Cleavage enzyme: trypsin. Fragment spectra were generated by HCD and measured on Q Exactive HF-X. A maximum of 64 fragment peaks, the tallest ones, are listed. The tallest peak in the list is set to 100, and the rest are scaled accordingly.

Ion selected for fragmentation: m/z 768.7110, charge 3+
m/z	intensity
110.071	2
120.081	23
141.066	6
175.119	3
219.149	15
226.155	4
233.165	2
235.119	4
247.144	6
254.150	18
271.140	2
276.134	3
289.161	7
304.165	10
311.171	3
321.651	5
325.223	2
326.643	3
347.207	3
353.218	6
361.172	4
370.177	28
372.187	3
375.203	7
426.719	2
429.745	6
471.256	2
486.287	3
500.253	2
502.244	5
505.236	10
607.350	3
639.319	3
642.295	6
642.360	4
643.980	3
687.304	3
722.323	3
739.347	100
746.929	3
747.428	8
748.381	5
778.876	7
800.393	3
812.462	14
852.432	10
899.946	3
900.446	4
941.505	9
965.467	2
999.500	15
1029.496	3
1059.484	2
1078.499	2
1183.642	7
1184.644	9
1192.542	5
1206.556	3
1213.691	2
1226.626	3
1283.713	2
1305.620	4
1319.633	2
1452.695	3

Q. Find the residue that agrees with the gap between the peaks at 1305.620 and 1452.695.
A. The gap equals 147.075 and corresponds to phenylalanine (F), which has a residue mass of 147.068.

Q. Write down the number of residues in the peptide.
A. It contains 21 residues.

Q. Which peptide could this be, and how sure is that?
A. VFGAMK[+114.0429]GASDGGIFIPHSENR - very strong

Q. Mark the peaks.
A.
- 739.347: y6
- 370.177: y6++
- 120.081: F immonium
- 219.149: a2
- 999.500: y8
- 304.165: b3
- 505.236: y4
- 852.432: y7
- 778.876: y15++
- 375.203: b4
- 289.161: y2
- 247.144: b2
- 642.295: y5
- 748.381: b6
- 1192.542: b12
- 321.651: y5++
- 502.244: internal GAMK[+114.0429]
- 235.119: internal PH
- 361.172: y6-H2O++
- 900.446: b17++
- 1305.620: b13
- 899.946: y16++
- 347.207: a4
- 1029.496: y19++
- 722.323: y6-NH3
- 175.119: y1
- 1226.626: y11
- 1452.695: b14
- 276.134: internal FGA
- 1078.499: b10
- 500.253: y8++
- 426.719: y7++
- 965.467: y17++
- 110.071: H immonium

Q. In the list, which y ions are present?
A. y1, y2, y4, y5, y6, y7, y8, y11, y15, y16, y17 and y19.

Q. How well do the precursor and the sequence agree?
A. m/z (calc) = 768.7112; error = -0.2 ppm.

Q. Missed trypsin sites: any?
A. None were missed.